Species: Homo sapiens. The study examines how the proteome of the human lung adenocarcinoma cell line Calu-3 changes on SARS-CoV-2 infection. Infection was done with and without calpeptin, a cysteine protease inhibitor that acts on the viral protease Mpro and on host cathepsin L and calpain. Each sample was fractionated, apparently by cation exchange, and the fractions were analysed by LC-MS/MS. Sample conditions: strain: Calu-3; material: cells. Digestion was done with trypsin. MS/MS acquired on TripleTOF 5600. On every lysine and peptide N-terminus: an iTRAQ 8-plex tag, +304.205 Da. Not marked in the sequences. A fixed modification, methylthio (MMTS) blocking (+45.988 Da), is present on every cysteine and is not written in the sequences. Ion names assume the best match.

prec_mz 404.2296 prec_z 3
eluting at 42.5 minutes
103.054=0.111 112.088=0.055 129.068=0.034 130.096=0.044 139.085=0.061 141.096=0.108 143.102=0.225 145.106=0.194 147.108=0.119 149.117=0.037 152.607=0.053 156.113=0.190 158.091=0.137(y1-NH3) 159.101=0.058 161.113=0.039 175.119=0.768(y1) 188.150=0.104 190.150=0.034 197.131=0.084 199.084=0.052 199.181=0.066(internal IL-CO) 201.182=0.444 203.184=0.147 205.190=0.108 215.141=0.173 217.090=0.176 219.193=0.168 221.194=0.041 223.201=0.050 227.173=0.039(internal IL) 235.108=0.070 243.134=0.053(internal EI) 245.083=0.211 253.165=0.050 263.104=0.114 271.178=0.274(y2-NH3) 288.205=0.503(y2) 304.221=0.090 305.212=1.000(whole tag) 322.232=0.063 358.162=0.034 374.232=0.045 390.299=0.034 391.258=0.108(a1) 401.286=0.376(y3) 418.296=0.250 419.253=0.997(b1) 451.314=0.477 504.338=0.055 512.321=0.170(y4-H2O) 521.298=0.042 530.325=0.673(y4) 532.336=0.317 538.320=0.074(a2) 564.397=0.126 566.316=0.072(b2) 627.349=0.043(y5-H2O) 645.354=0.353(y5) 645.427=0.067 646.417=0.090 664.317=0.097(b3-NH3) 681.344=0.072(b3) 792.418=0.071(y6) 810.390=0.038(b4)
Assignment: NFDEILR
Match probability: 99%
Also possible: n/a
Modified residues: only the fixed ones | Chemical formula: C47[13C]7H87N14[15N]O16 | Calculated mass: 1209.6660 Da | Bond coverage: 6 of 6 | Protein: Peroxiredoxin-6 (PRDX6, P30041) | Location: 156-162 | Species: Homo sapiens | Order not fixed by the main ion series: none